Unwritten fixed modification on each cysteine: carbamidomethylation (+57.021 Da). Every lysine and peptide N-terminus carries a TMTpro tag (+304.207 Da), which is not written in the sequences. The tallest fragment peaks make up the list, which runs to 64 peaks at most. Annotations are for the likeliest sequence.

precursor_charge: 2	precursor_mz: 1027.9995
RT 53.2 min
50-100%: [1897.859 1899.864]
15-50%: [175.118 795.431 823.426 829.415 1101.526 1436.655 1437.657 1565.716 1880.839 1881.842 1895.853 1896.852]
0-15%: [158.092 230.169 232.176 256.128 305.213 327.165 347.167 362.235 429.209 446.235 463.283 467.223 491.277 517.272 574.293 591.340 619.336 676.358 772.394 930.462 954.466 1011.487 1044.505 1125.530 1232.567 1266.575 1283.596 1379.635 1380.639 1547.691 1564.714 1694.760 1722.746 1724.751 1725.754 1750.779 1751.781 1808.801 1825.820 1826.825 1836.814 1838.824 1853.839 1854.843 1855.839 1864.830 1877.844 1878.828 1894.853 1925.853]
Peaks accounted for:
175.118: y1
347.167: y3
446.235: y4
517.272: y5
574.293: y6
772.394: y8
829.415: y9
930.462: y10
1044.505: y11
1101.526: y12
1232.567: y13
1379.635: y14
1436.655: y15
1564.714: y16
362.235: b1
491.277: b2
619.336: b3
676.358: b4
823.426: b5
954.466: b6
1011.487: b7
1125.530: b8
1283.596: b10
158.092: y1-NH3
429.209: y4-NH3
1547.691: y16-NH3
1266.575: b10-NH3
463.283: a2
591.340: a3
795.431: a5
256.128: internal-TGP
327.165: internal-PTGA
305.213: whole tag
1437.657: y15 M+1
1565.716: y16 M+1
Candidate peptides:
* GEQGFMGNTGPTGAVGDR (confident)
Chemical formula: C79[13C]7H136N24[15N]2O30S
Error: +1.6 ppm
Explained intensity: 49%
Bond coverage: 15 of 17
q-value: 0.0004
Protein match: Collagen alpha-2(IV) chain (COL4A2, P08572)
Location: 1350-1367
Neutral mass: 2053.984 Da
Residues whose order the peaks leave open: P11-T12, G16-D17

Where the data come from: Sample from Homo sapiens. Experimental condition: strain: IMR-90; material: lung fibroblast culture supernatant (secretome); method: TMT multiplexed, Orbitrap Fusion Lumos; extract: tryptic peptides. enzyme=trypsin.